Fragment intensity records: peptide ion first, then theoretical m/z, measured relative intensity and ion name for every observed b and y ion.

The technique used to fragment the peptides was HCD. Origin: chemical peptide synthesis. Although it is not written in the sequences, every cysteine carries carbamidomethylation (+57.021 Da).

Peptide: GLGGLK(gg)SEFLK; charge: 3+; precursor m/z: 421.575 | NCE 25
147.113 <180>[y_1] 171.113 <280>[b_2] 228.134 <60>[b_3] 260.197 <130>[y_2] 285.156 <20>[b_4]
398.240 <10>[b_5] 407.265 <140>[y_3] 433.243 <140>[y_6++] 489.785 <430>[y_7++] 518.295 <320>[y_8++]
536.308 <80>[y_4] 546.806 <999>[y_9++] 623.340 <470>[y_5] 865.478 <160>[y_6] 978.562 <30>[y_7]

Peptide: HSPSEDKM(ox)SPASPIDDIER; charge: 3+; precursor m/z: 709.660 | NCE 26
175.119 <30>[y_1] 225.098 <649>[b_2] 417.246 <50>[y_3] 429.222 <70>[y_7++] 472.738 <30>[y_8++]
508.211 <90>[b_9++] 532.273 <60>[y_4] 538.226 <30>[b_5] 556.783 <110>[y_10++] 592.256 <40>[b_11++]
600.299 <50>[y_11++] 635.772 <100>[b_12++] 647.299 <50>[y_5] 653.253 <40>[b_6] 673.816 <10>[y_12++]
737.864 <70>[y_13++] 760.384 <10>[y_6] 781.348 <80>[b_7] 795.377 <30>[y_14++] 798.354 <40>[b_15++]
855.867 <30>[b_16++] 857.436 <300>[y_7] 903.415 <30>[y_16++] 944.468 <150>[y_8] 951.941 <999>[y_17++]
995.457 <210>[y_18++] 1015.505 <60>[y_9] 1112.558 <170>[y_10] 1199.590 <90>[y_11] 1346.626 <10>[y_12]

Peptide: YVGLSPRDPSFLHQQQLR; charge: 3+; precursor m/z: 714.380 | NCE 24
263.139 <125>[b_2] 405.222 <125>[y_6++] 627.341 <999>[y_10++] 672.379 <125>[y_5] 809.438 <125>[y_6]
888.457 <500>[b_8] 940.000 <749>[y_16++]

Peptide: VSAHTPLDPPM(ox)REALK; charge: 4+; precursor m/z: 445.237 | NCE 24
147.113 <30>[y_1] 187.108 <30>[b_2] 248.629 <20>[b_5++] 319.844 <30>[y_8+++] 395.204 <20>[b_4]
411.211 <50>[b_8++] 428.232 <40>[y_11+++] 430.737 <30>[y_7++] 479.263 <999>[y_8++] 496.251 <20>[b_5]
507.601 <30>[y_13+++] 531.280 <30>[y_14+++] 536.776 <40>[y_9++] 560.291 <220>[y_15+++] 641.845 <100>[y_11++]
692.369 <40>[y_12++] 724.354 <20>[b_13++]

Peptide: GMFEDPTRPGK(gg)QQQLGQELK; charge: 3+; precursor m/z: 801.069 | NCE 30
147.113 <50>[y_1] 189.069 <80>[b_2] 260.197 <60>[y_2] 336.138 <90>[b_3] 389.239 <30>[y_3]
465.180 <20>[b_4] 574.320 <90>[y_5] 580.207 <30>[b_5] 687.404 <60>[y_6] 734.399 <130>[y_12++]
812.450 <60>[y_13++] 815.462 <40>[y_7] 862.974 <50>[y_14++] 911.500 <999>[y_15++] 934.409 <50>[b_8]
943.521 <30>[y_8] 969.014 <410>[y_16++] 1033.535 <320>[y_17++] 1071.579 <40>[y_9] 1107.069 <220>[y_18++]
1467.791 <20>[y_12]

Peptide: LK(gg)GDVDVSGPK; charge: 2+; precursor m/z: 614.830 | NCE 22
244.166 <10>[y_2] 301.187 <20>[y_3] 356.229 <300>[b_2] 388.219 <30>[y_4] 413.251 <30>[b_3]
487.287 <60>[y_5] 528.278 <30>[b_4] 558.288 <340>[y_10++] 602.314 <40>[y_6] 627.346 <20>[b_5]
701.383 <40>[y_7] 742.373 <50>[b_6] 816.410 <50>[y_8] 841.441 <30>[b_7] 873.431 <999>[y_9]
928.473 <10>[b_8] 1115.569 <20>[y_10]

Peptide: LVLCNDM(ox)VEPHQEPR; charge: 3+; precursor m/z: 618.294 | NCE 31
175.119 <50>[y_1] 213.160 <549>[b_2] 272.172 <420>[y_2] 326.244 <20>[b_3] 333.670 <50>[y_5++]
382.196 <150>[y_6++] 401.214 <110>[y_3] 446.717 <20>[y_7++] 496.251 <20>[y_8++] 529.273 <180>[y_4]
569.769 <100>[y_9++] 627.283 <100>[y_10++] 666.332 <70>[y_5] 684.304 <310>[y_11++] 763.385 <999>[y_6]
764.319 <410>[y_12++] 820.861 <390>[y_13++] 870.396 <20>[y_14++] 892.427 <310>[y_7] 991.496 <140>[y_8]
1138.531 <40>[y_9] 1253.558 <40>[y_10] 1367.601 <20>[y_11]

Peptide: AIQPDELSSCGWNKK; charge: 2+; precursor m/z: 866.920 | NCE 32
147.113 <80>[y_1] 185.128 <290>[b_2] 275.208 <70>[y_2] 313.187 <190>[b_3] 389.251 <70>[y_3]
483.727 <20>[y_8++] 540.269 <20>[y_9++] 575.330 <40>[y_4] 604.790 <50>[y_10++] 632.352 <120>[y_5]
662.304 <50>[y_11++] 710.830 <529>[y_12++] 774.859 <40>[y_13++] 792.382 <120>[y_6] 879.414 <180>[y_7]
966.446 <380>[y_8] 1079.530 <190>[y_9] 1208.573 <140>[y_10] 1323.600 <80>[y_11] 1420.653 <999>[y_12]